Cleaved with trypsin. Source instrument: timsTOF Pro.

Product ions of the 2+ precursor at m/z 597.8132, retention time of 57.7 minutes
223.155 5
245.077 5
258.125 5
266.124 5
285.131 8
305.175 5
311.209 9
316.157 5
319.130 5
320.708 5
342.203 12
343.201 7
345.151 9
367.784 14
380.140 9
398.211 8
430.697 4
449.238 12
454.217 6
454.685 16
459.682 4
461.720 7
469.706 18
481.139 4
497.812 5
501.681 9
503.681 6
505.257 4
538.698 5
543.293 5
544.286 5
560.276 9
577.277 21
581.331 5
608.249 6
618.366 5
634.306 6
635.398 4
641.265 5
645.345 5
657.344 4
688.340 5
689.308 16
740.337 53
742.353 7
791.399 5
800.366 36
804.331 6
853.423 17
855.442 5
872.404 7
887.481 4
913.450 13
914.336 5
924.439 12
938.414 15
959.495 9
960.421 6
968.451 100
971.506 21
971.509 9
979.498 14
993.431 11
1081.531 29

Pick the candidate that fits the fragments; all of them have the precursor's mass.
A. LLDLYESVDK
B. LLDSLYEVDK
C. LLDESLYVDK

Answer: A

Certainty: very strong
Matched peaks: 342.203 b3, 380.140 YES internal, 577.277 y5, 740.337 y6, 853.423 y7, 968.451 y8, 1081.531 y9